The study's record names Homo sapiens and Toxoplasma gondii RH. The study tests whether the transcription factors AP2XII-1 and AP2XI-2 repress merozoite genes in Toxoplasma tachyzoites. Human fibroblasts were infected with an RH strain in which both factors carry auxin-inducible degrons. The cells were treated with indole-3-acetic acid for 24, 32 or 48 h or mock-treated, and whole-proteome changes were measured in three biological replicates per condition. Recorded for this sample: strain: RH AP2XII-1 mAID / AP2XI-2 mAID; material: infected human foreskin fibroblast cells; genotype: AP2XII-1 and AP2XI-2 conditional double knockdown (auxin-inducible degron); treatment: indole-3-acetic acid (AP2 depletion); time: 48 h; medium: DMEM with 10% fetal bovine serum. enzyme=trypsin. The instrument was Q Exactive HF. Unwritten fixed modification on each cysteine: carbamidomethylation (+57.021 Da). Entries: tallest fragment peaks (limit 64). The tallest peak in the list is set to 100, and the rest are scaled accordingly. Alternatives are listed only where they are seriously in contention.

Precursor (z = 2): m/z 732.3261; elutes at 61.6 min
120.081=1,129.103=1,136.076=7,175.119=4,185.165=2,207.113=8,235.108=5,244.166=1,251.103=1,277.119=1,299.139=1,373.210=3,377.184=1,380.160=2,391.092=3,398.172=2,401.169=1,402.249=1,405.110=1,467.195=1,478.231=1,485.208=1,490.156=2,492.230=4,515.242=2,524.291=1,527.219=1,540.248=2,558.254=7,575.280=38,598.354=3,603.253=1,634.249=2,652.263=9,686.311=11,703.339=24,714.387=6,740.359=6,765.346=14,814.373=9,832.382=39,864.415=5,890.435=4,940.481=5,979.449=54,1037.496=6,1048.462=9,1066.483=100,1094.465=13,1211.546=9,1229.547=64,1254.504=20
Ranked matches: {"AYYSFEQPTSDR": 0.99}
Calculated mass: 1462.6365 Da
Error: +0.8 ppm
Matched intensity: 75%
Cleavages seen: 8 of 11
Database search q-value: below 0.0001
Organism: Toxoplasma gondii
Residues whose order the peaks leave open: A1-Y2, T9-D11
Assigned peaks:
120.081=1 "imm(F)",129.103=1 "none",136.076=7 "imm(Y)",175.119=4 "y1",185.165=2 "none",207.113=8 "a2",235.108=5 "b2",244.166=1 "none",251.103=1 "internal YS",277.119=1 "internal FE",299.139=1 "none",373.210=3 "none",377.184=1 "none",380.160=2 "b3-H2O",391.092=3 "none",398.172=2 "b3",401.169=1 "internal PTSD",402.249=1 "none",405.110=1 "none",467.195=1 "b4-H2O",478.231=1 "y4",485.208=1 "b4",490.156=2 "none",492.230=4 "none",515.242=2 "none",524.291=1 "none",527.219=1 "internal YSFE",540.248=2 "none",558.254=7 "y5-NH3",575.280=38 "y5",598.354=3 "none",603.253=1 "none",634.249=2 "none",652.263=9 "none",686.311=11 "y6-NH3",703.339=24 "y6",714.387=6 "none",740.359=6 "none",765.346=14 "none",814.373=9 "y7-H2O",832.382=39 "y7",864.415=5 "none",890.435=4 "none",940.481=5 "none",979.449=54 "y8",1037.496=6 "none",1048.462=9 "none",1066.483=100 "y9",1094.465=13 "none",1211.546=9 "y10-H2O",1229.547=64 "y10",1254.504=20 "none"